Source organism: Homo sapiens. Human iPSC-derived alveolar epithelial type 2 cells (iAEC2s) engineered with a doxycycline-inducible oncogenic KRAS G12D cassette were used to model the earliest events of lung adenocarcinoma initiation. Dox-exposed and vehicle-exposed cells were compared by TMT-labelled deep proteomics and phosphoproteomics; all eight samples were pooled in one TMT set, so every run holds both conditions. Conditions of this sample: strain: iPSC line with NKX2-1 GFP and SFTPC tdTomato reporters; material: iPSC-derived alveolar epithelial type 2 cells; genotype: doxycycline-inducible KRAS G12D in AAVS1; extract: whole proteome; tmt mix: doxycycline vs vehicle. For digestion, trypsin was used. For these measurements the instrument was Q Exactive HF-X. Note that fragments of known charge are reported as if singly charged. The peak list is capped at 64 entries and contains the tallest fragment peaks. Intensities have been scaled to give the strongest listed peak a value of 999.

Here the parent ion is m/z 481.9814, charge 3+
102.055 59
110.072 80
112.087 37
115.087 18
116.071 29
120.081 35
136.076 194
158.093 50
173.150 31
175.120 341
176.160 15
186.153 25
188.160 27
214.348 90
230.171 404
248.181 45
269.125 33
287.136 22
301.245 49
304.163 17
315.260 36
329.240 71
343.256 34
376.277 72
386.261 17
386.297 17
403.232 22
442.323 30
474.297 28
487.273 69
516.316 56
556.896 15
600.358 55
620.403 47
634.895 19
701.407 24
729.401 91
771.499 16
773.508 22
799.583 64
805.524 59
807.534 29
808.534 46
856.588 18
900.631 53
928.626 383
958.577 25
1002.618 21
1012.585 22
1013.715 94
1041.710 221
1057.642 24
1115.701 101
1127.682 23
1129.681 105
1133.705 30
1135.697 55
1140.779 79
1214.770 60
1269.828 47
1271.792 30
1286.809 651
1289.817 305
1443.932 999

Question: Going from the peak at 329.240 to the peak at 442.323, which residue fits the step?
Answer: That is a gap of 113.083, so it matches leucine or isoleucine (L/I) (residue mass 113.084).

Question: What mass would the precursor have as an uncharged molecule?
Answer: First m/z − 1.00728, then × 3: 1442.922 Da.

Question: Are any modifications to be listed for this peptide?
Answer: Yes; a TMT 6/10/11-plex tag on the N-terminus and a TMT 6/10/11-plex tag on K3.

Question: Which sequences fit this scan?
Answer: [TMT6plex]-VLK[TMT6plex]EIVER
Reliability: 0.98

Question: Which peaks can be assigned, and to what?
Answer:
* 102.055 = imm E
* 112.087 = imm R-NH3
* 158.093 = y1-NH3
* 175.120 = y1
* 230.171 = cleaved tag
* 287.136 = y2-NH3
* 301.245 = a1
* 304.163 = y2
* 329.240 = b1
* 403.232 = y3
* 442.323 = b2
* 516.316 = y4
* 799.583 = b3
* 900.631 = a4
* 928.626 = b4
* 1002.618 = y6
* 1013.715 = a5
* 1041.710 = b5
* 1115.701 = y7
* 1140.779 = b6
* 1269.828 = b7
* 1443.932 = parent

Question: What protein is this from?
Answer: Caprin-1 (CAPRIN1, Q14444), residues 232 to 239.

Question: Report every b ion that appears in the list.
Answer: b1, b2, b3, b4, b5, b6 and b7.

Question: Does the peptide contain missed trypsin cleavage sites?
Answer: Missed cleavages: 1; C-terminal to K3.